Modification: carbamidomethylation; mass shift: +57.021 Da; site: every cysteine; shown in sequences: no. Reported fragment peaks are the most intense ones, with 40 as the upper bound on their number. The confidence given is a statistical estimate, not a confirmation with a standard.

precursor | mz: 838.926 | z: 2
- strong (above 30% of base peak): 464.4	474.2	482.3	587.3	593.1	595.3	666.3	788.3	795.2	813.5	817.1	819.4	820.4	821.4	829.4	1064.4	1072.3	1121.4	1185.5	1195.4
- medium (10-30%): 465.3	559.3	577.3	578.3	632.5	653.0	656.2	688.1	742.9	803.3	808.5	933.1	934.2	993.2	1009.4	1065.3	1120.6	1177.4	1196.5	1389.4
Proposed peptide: TGEGFLCVFAINNTK(+6)
Match confidence: near certain
Mods: a heavy SILAC label on K15; Theoretical neutral mass: 1675.8335 Da; Cleavages seen: 8 of 14; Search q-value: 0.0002; Order not shown by the fragments: G2-E3, G4-F5, C7-V8, N12-K15
Peak labels:
* 474.2 = b(5)-H2O
* 482.3 = y(4)
* 577.3 = y(5)-H2O or a(6)
* 587.3 = b(6)-H2O
* 595.3 = y(5)
* 666.3 = y(6)
* 788.3 = y(14)^2+
* 813.5 = y(7)
* 1064.4 = b(10)-H2O
* 1065.3 = b(10)-H2O iso1
* 1072.3 = y(9)
* 1177.4 = b(11)-H2O
* 1185.5 = y(10)
* 1195.4 = b(11)
* 1196.5 = b(11) iso1
* 1389.4 = y(12)

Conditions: The biological source of the sample is Mus musculus. Sample details: strain: TtT/GF; material: cultured cells; silac mix: vehicle (light) and SB431542 TGFβ receptor I inhibitor (heavy); fraction: fraction 10. The peptides come from proteins digested with trypsin. For these measurements the instrument was LTQ Orbitrap. MS2 resolution: low (0.5 m/z tolerance).